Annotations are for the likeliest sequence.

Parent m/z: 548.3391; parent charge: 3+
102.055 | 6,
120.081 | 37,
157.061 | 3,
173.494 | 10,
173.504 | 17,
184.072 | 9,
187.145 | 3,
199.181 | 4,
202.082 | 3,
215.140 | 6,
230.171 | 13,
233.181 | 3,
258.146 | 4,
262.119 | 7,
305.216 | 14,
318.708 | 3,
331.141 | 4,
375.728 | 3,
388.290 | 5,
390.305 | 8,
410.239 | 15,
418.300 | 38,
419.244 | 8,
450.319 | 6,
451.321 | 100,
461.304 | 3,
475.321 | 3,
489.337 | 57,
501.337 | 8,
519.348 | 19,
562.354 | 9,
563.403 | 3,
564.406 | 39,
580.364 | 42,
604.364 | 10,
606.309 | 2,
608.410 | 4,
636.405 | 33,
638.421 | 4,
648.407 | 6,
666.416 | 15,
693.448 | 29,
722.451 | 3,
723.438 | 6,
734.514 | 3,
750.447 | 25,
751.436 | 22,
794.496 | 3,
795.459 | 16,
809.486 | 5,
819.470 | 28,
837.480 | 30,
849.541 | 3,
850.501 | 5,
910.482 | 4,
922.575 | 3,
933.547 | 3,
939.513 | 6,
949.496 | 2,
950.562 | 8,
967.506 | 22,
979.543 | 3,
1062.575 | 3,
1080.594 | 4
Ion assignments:
ion	m/z
y1 +K[TMTpro]	451.321
y2 +E	580.364
y3 +L	693.448
b1 +[TMTpro]-L	418.300
b2 +A	489.337
b3 +F	636.405
b4 +N	750.447
b5 +S	837.480
b6 +L	950.562
y2-H2O	562.354
b5-H2O	819.470
b6-NH3	933.547
a1	390.305
a3	608.410
a4	722.451
a5	809.486
a6	922.575
internal-NS-H2O	184.072
internal-NS	202.082
internal-FN	262.119
immonium E	102.055
immonium F	120.081
tag ion	305.216
Assignment: [TMTpro]-LAFNSLLEK[TMTpro]
Conf.: 0.99
Calculated monoisotopic mass: 1641.9951 Da
Mass error: +0.2 ppm
Backbone bonds with an ion: 8 of 8
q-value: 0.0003
Source protein: Pre-mRNA-processing factor 40 homolog A (Prpf40a, Q9R1C7)
Stretches of unproven order: none

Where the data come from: Species of origin: Mus musculus. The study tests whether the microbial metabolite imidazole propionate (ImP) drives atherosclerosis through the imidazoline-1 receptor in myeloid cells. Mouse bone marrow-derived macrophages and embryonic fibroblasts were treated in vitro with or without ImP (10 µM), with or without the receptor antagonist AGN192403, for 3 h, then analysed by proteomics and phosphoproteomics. Digestion: trypsin. The mass spectrometer used was Orbitrap Fusion, with HCD as the fragmentation method.